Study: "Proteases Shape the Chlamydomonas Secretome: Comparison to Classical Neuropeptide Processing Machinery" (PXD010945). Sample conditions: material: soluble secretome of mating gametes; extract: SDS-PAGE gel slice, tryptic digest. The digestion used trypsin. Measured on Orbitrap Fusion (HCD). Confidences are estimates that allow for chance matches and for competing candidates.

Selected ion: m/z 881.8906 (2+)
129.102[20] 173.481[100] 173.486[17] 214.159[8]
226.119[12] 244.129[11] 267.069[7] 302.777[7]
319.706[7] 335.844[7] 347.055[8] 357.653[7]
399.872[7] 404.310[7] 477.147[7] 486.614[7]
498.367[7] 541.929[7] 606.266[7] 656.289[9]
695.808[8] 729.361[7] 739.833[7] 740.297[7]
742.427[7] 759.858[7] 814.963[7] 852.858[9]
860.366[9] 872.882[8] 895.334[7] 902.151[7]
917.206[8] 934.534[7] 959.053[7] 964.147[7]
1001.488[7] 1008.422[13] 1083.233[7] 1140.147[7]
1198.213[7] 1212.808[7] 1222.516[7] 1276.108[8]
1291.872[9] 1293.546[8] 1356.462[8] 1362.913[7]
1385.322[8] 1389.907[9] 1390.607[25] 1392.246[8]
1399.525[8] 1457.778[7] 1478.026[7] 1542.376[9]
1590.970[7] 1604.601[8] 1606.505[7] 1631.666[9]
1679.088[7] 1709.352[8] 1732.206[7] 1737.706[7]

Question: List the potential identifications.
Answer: (+42.01)-SDKPADVIC(+57.02)EGDVC(+57.02)R
Conf.: 99%

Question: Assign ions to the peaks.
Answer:
606.266,y5
656.289,b6
695.808,y12++
759.858,y13++
872.882,parent-H2O++
895.334,y7
1008.422,y8
1222.516,y10
1293.546,y11
1390.607,y12

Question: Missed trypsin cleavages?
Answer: It has none.

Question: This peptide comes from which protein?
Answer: Thioredoxin domain-containing protein (CHLRE_02g094100v5, A8I9L1), residues 2 to 16.

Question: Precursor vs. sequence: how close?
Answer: m/z (calc) = 881.8904; error = +0.3 ppm.